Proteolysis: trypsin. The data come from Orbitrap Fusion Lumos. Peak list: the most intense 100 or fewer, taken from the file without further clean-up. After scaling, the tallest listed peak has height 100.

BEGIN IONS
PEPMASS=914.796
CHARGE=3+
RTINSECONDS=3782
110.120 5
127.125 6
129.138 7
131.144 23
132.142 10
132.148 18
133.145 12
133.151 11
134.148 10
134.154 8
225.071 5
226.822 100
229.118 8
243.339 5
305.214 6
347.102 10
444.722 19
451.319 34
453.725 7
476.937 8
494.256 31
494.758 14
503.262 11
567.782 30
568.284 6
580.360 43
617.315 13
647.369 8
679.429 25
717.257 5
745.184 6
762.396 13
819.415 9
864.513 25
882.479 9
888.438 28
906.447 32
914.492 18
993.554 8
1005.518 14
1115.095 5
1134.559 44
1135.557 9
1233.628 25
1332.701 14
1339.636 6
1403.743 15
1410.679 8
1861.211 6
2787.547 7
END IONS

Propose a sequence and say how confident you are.
(tmtpro)-NLDDGSVEVVAC(cam)GEEGQVEK(tmtpro), probability 99%

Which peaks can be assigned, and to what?
451.319	y1
580.360	y2
679.429	y3
864.513	y5
993.554	y6
1339.636	y9
1410.679	y10
647.369	b3
762.396	b4
819.415	b5
906.447	b6
1005.518	b7
1134.559	b8
1233.628	b9
1332.701	b10
1403.743	b11
888.438	b6-H2O
229.118	internal-LD
347.102	internal-C(cam)GE
305.214	intact tag
127.125	reporter ion
129.138	reporter ion
131.144	reporter ion
132.142	reporter ion
132.148	reporter ion
133.145	reporter ion
133.151	reporter ion
134.148	reporter ion
134.154	reporter ion
1135.557	b8 M+1

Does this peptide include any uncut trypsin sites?
Zero missed sites.

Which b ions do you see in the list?
b3, b4, b5, b6, b7, b8, b9, b10 and b11.